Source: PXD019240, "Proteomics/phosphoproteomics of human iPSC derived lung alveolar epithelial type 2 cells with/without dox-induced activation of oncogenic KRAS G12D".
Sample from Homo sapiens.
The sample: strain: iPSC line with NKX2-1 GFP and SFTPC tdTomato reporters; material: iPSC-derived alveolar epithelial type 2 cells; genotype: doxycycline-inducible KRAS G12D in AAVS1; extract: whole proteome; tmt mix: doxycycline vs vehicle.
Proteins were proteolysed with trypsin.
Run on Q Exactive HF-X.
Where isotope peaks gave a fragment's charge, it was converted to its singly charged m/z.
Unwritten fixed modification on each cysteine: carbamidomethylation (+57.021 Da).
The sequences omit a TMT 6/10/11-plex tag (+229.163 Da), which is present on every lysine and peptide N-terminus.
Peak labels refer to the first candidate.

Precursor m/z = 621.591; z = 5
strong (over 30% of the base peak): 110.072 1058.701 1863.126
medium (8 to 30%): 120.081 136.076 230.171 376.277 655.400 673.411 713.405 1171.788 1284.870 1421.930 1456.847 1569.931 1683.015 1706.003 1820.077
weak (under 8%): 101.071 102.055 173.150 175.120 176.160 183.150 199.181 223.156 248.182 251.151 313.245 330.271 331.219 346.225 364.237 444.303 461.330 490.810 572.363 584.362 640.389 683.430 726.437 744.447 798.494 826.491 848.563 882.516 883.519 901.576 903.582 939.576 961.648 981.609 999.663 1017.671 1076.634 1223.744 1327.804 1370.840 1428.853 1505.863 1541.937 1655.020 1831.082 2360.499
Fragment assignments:
101.07 → imm. Q
102.06 → imm. E
110.07 → imm. H
223.16 → internal IH-CO
230.17 → intact tag
251.15 → internal IH
331.22 → b1
364.24 → internal LIH
376.28 → y1
444.30 → b2
572.36 → b3
584.36 → internal PEK
655.40 → b4-H2O
673.41 → b4
683.43 → internal PIKD
713.41 → internal PEKE
726.44 → b5-H2O
744.45 → b5
826.49 → internal PEKEL
848.56 → y3
939.58 → internal PEKELI
961.65 → y4
1058.70 → y5
1171.79 → y6
1284.87 → y7
1327.80 → b8
1421.93 → y8
1428.85 → a9
1456.85 → b9
1541.94 → a10
1569.93 → b10
1655.02 → a11
1683.02 → b11
1820.08 → b12
2360.50 → y14
Top hit: TLQTAPEKELIHLLPIKDK [0.99]
Elemental formula: C132[13C]16H251N29[15N]4O37
Theoretical neutral mass: 3102.9192 Da
Intensity explained: 65%
Taxon: Homo sapiens
Observed mass: 3102.919 Da